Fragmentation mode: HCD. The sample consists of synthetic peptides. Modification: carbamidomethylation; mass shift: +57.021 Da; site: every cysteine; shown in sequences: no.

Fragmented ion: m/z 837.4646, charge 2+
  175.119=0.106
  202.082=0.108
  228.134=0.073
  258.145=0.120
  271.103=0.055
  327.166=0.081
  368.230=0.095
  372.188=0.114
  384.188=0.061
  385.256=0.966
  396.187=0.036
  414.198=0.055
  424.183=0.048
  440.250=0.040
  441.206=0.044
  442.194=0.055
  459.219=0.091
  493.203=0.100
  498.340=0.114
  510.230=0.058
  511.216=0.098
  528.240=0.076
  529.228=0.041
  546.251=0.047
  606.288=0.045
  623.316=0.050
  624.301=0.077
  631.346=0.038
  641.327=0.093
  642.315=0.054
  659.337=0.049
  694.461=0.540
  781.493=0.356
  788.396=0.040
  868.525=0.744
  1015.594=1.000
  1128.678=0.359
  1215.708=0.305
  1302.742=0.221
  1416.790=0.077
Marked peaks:
m/z 175.119: y1
m/z 385.256: y3
m/z 498.340: y4
m/z 694.461: y6
m/z 781.493: y7
m/z 868.525: y8
m/z 1015.594: y9
m/z 1128.678: y10
m/z 1215.708: y11
m/z 1302.742: y12
m/z 1416.790: y13
m/z 258.145: b3
m/z 372.188: b4
m/z 459.219: b5
m/z 546.251: b6
m/z 659.337: b7
m/z 368.230: y3-NH3
m/z 441.206: b5-H2O
m/z 442.194: b5-NH3
m/z 528.240: b6-H2O
m/z 529.228: b6-NH3
m/z 641.327: b7-H2O
m/z 642.315: b7-NH3
m/z 788.396: b8-H2O
m/z 631.346: a7
m/z 202.082: NS internal
m/z 228.134: LN internal
Rank 1: SGLNSSLFSSPVIPIR
How sure: 99%
PTMs: none | Theoretical neutral mass: 1672.9148 Da | Precursor error: -0.1 ppm | Residues whose order the peaks leave open: S1-L3, P11-V12, P14-I15